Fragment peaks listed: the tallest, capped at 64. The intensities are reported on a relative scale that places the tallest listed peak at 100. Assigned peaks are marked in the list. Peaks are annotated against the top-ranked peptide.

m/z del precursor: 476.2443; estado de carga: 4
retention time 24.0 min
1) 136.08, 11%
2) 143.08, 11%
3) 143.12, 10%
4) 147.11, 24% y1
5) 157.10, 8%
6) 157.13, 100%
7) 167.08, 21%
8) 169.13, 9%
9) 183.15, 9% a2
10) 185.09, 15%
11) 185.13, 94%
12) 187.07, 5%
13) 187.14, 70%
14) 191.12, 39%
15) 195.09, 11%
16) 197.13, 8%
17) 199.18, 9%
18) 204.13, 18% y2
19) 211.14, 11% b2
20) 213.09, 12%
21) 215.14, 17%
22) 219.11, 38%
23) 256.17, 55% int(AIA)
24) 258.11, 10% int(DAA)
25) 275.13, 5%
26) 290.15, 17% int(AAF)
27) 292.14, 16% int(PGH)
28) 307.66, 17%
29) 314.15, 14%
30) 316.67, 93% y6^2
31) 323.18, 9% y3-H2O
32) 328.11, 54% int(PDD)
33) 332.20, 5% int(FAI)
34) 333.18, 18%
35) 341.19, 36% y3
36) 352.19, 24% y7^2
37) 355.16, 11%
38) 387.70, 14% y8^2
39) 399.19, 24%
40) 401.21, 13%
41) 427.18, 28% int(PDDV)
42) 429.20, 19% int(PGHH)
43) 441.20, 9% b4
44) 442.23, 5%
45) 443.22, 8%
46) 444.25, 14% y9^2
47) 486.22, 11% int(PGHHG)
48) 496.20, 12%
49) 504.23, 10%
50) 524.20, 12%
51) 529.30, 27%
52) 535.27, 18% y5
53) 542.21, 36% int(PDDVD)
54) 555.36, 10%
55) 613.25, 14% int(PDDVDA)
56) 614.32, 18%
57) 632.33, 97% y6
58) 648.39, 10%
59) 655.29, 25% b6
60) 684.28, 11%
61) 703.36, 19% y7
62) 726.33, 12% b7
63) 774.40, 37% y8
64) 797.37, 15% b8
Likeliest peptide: IPDDVDAAFAIAAPGHHGK
Reliability: 99%
Chemical formula: C85H128N24O26
Precursor mass error: +2.6 ppm
Matched intensity: 51%
Bonds covered: 13 of 18
Neutral mass: 1900.948 Da

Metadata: The sample: organism: Vibrio anguillarum. Proteolysis was carried out with trypsin. These are HCD spectra acquired on Q Exactive.